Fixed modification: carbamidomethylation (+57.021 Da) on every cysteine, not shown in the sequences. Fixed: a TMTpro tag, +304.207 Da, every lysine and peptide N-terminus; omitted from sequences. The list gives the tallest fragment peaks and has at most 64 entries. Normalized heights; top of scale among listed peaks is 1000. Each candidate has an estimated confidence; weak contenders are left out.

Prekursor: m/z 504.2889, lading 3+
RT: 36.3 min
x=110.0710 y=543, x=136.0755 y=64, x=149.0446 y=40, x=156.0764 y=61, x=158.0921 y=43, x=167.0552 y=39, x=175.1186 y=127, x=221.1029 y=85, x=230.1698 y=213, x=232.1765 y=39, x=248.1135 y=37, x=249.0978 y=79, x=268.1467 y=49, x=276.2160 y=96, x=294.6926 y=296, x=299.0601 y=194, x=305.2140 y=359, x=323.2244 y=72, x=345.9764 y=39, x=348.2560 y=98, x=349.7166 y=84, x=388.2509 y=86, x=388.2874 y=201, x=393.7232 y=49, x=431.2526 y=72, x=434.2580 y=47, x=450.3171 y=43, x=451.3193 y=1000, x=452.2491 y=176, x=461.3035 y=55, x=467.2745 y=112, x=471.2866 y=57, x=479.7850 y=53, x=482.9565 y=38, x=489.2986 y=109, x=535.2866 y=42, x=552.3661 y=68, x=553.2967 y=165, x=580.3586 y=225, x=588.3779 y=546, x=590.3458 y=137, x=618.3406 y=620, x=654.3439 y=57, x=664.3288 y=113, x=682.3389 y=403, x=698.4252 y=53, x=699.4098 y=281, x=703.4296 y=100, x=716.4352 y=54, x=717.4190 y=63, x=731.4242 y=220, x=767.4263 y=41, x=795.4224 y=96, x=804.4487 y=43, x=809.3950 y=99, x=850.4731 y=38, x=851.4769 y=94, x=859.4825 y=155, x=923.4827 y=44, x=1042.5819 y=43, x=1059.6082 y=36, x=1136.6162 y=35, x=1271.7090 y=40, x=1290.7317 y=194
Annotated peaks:
451.3193	y1
618.3406	b3-CH4SO
588.3779	y2
110.0710	H immonium
682.3389	b3
305.2140	whole tag
294.6926	y2^2
699.4098	y3-NH3
731.4242	b4-CH4SO
452.2491	b1
553.2967	b2
859.4825	b5-CH4SO
664.3288	b3-H2O
489.2986	b2-CH4SO
795.4224	b4
654.3439	a3
716.4352	y3
698.4252	y3-H2O
479.7850	y5^2
923.4827	b5
1042.5819	y6-NH3
535.2866	b2-H2O
767.4263	a4
482.9565	precursor-CH4SO^3
1059.6082	y6
First choice: M[Oxidation]TEIQHK [99%]
PTMs: oxidation on M1; Mass error: -1.4 ppm; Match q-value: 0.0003; From protein: ATP-dependent RNA helicase DDX18 (Ddx18, Q8K363); Residues: 192-198; Organism: Mus musculus; Observed mass: 1509.845 Da

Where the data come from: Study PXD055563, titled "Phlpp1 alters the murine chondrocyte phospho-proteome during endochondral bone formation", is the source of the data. Organism of origin: Mus musculus. The sample: material: chondrocytes; extract: total protein (unenriched); fraction: 02. Digestion was done with trypsin. The instrument in this experiment was Orbitrap Fusion Lumos.